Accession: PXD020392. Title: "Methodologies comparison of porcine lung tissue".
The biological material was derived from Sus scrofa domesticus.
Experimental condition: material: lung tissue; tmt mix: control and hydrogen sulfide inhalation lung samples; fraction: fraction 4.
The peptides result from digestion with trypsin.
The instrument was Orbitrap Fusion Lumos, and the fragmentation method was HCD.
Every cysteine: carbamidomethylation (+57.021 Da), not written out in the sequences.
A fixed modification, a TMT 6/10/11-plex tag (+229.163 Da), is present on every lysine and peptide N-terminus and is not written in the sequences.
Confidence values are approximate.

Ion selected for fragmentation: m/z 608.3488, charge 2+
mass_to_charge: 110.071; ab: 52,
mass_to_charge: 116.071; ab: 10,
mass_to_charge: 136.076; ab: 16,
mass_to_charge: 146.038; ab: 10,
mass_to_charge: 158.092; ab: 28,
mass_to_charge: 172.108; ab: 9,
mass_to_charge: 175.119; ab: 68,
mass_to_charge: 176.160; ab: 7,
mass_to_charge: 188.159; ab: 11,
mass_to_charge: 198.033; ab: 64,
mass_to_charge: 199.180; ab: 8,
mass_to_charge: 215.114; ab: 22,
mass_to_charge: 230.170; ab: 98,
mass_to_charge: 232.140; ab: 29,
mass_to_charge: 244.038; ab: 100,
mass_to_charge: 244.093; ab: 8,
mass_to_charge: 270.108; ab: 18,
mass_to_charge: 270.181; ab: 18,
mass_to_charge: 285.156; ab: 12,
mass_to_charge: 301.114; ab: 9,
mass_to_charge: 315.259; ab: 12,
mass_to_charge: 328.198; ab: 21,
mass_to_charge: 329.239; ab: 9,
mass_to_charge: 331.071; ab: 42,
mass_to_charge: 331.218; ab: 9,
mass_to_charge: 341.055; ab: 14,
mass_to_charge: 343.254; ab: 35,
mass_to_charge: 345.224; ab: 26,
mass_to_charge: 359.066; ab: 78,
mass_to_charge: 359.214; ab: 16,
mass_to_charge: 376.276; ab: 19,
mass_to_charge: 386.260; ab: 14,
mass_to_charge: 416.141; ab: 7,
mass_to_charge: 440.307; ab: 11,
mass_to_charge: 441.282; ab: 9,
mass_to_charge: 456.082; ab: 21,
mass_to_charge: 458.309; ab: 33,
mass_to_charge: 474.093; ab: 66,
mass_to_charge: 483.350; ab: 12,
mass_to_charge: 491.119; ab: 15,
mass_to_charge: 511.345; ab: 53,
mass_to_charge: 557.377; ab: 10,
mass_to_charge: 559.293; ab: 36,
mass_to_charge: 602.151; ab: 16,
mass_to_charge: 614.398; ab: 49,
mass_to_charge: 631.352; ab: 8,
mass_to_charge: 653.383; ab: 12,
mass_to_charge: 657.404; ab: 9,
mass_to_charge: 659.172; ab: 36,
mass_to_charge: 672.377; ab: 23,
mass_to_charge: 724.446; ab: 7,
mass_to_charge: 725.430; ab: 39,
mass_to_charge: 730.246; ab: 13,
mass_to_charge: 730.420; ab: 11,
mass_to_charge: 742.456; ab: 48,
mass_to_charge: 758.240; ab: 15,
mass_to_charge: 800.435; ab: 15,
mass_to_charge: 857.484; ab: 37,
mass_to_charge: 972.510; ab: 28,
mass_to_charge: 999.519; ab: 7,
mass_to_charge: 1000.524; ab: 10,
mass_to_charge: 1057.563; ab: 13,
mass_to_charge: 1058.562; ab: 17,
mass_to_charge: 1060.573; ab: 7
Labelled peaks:
- 175.119: y_1 +R
- 657.404: y_5
- 857.484: y_7 +AE
- 359.214: b_1 +E
- 559.293: b_3 +AE
- 672.377: b_4 +L
- 800.435: b_5 +Q
- 158.092: y_1-NH3
- 331.218: a_1
- 230.170: intact tag
Sequence: EAELQQLR, 95%
Mods: only the fixed ones
Elemental formula: C49[13C]4H91N14[15N]O17
Theoretical neutral mass: 1214.6822 Da
Intensity explained: 21%
Observed mass: 1214.683 Da
Apparently also in the isolation window: LPAHSSPGDVAQSGLR (3+, m/z 607.66): y_3 345.224, b_2 440.307, b_3 511.345, y_6 631.352, y_7 730.420, y_10 999.519